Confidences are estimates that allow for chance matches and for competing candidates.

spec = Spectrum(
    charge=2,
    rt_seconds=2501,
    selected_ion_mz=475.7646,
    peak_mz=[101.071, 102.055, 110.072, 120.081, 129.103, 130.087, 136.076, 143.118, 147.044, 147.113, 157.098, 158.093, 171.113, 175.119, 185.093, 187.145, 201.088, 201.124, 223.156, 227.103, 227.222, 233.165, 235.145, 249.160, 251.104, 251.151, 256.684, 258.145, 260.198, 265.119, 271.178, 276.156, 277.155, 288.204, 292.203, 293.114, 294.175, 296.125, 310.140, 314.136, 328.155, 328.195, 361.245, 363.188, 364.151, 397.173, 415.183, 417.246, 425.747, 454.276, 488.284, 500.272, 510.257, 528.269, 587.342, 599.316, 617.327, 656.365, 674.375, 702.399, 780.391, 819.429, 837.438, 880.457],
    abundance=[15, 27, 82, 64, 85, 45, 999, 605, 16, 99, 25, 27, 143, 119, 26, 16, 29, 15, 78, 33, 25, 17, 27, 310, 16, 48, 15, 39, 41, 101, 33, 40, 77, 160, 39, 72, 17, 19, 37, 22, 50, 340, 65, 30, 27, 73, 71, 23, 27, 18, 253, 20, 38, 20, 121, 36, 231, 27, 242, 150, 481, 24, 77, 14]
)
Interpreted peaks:
102.06 → imm. E
129.10 → y1-H2O
130.09 → y1-NH3
136.08 → imm. Y
147.11 → y1
249.16 → a2
260.20 → y2
277.16 → b2
294.18 → y5^2
296.13 → int. SPE-H2O
314.14 → int. SPE
361.25 → y3
415.18 → int. SPET
587.34 → y5
656.37 → y6-H2O
674.38 → y6
819.43 → y7-H2O
837.44 → y7
Ranking:
1. LYSPETIK (confidence 99%)
Matched intensity: 38%
Bonds covered: 6 of 7
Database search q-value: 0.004
Source protein: Unconventional myosin-VI (myo6a, A0A8M9PH95)
Protein positions: 106-113
Taxon: Danio rerio
Residues the ladder does not order: P4-E5

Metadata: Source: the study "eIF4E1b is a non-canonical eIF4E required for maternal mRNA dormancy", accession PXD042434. Taxon: Danio rerio. The peptides result from digestion with trypsin. Fragmentation by HCD.